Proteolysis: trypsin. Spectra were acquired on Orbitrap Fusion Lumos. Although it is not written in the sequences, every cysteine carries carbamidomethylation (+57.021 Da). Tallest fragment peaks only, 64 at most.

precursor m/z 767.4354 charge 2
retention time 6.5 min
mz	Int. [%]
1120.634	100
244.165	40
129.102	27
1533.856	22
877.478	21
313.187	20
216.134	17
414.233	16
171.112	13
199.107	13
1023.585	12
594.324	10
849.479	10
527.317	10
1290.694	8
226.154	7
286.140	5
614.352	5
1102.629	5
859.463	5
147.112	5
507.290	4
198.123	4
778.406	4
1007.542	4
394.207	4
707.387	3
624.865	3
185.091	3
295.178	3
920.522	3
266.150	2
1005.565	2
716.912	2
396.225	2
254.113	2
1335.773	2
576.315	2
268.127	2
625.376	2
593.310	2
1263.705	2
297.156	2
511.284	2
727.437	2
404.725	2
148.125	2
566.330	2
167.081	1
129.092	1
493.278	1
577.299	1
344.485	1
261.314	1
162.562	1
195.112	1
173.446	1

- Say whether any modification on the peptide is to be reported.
  Negative.

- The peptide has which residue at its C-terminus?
  Lysine [K].

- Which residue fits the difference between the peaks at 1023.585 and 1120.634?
  That is a gap of 97.049, so it matches proline (P) (residue mass 97.053).

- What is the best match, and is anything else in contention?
  #1 TPSKPPAQLSPSVPK (firm, 99%)

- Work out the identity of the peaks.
  y_1 (147.112) | y_2 (244.165) | y_5 (527.317) | y_6 (614.352) | y_7 (727.437) | y_10 (1023.585) | y_11 (1120.634) | y_12++ (624.865) | y_13 (1335.773) | y_14++ (716.912) | b_2 (199.107) | b_3 (286.140) | b_4 (414.233) | b_5 (511.284) | b_9 (920.522) | b_10 (1007.542) | b_13 (1290.694) | y_1-H2O (129.102) | y_2-H2O (226.154) | y_10-H2O (1005.565) | y_11-H2O (1102.629) | b_3-H2O (268.127) | b_4-H2O (396.225) | b_5-H2O (493.278) | a_2 (171.112) | precursor (1533.856) | internal PS-H2O (167.081) | internal PS (185.091) | internal PP (195.112) | internal SK-H2O (198.123) | internal SK (216.134) | internal PPA (266.150) | internal PSK-H2O (295.178) | internal PAQ (297.156) | internal PSK (313.187) | internal PPAQ (394.207) | internal PSKPP (507.290) | internal PPAQLS (594.324)

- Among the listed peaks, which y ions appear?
  y1, y2, y5, y6, y7, y10, y11, y12, y13 and y14.

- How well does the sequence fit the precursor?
  The deviation from the calculated m/z of 767.4354 is 0.0 ppm.

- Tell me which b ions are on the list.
  b2, b3, b4, b5, b9, b10 and b13.